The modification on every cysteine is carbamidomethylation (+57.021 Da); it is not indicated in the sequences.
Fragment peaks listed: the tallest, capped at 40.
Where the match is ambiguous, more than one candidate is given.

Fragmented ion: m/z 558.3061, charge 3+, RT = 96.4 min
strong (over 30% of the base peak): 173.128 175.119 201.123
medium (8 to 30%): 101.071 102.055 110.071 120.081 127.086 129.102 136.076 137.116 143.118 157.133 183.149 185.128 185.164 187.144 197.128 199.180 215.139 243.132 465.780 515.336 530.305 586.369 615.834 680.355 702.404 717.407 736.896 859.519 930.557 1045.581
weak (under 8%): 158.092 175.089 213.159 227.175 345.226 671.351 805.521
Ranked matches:
1. SLLEGQDAKMAGIAIR [good]
Formula: C71H125N21O23S
Share of listed intensity explained: 60%
Bonds covered: 7 of 15
From protein: Keratin, type I cytoskeletal 15 (KRT15, P19012)
Location: 408-423
Protein's organism: Homo sapiens
Precursor neutral mass: 1671.896 Da
Interpreted peaks: 175.12 -> y1 | 859.52 -> y8 | 930.56 -> y9 | 465.78 -> y9 2+ | 1045.58 -> y10 | 615.83 -> y12 2+ | 680.36 -> y13 2+ | 736.90 -> y14 2+ | 201.12 -> b2 | 158.09 -> y1-NH3 | 671.35 -> y13-H2O 2+ | 173.13 -> a2 | 157.13 -> int. IA-CO | 185.13 -> int. IA | 199.18 -> int. LL-CO | 215.14 -> int. LE-CO | 227.18 -> int. LL | 243.13 -> int. LE | 101.07 -> imm Q | 102.06 -> imm E

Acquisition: The sample was prepared from Homo sapiens. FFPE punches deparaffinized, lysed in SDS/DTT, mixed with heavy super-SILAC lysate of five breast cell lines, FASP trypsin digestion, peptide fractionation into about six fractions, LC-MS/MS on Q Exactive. The sample: material: breast tumour tissue (FFPE) spiked with super-SILAC mix. Protein digestion was performed with trypsin. These are HCD spectra.